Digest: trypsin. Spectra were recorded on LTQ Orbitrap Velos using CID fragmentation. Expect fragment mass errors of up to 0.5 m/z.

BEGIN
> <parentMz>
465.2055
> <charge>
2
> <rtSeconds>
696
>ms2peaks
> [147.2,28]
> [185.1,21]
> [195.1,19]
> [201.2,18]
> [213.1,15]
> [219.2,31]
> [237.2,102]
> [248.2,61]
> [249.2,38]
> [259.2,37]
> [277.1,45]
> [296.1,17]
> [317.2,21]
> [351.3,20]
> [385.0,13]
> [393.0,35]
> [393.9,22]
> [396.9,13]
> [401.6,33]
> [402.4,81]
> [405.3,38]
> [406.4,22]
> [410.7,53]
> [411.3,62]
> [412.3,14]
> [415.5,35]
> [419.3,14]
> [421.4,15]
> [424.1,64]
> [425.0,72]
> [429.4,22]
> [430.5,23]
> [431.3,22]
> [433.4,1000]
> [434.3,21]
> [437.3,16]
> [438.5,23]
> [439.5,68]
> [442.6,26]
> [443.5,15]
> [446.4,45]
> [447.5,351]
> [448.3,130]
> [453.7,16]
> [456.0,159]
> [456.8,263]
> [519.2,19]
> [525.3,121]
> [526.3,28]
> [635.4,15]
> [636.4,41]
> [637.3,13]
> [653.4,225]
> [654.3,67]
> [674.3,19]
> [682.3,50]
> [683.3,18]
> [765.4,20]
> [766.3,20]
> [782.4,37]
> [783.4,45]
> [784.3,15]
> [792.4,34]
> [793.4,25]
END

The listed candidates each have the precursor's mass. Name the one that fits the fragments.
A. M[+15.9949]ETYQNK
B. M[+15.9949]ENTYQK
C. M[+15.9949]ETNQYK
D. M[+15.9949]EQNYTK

Answer: D
How many b and y ions does each candidate match? 5 for A, 6 for B, 6 for C and 11 for D.

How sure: high, 99%
Peak assignments:
* 147.2 = y1 +K
* 248.2 = y2 +T
* 411.3 = y3 +Y
* 525.3 = y4 +N
* 653.4 = y5 +Q
* 782.4 = y6 +E
* 277.1 = b2 +M[+15.9949]E
* 405.3 = b3 +Q
* 519.2 = b4 +N
* 682.3 = b5 +Y
* 783.4 = b6 +T
* 636.4 = y5-NH3
* 259.2 = b2-H2O
* 456.0 = p-H2O^2
* 412.3 = y3 isotope
* 526.3 = y4 isotope
* 637.3 = y5-NH3 isotope
* 683.3 = b5 isotope
* 784.3 = b6 isotope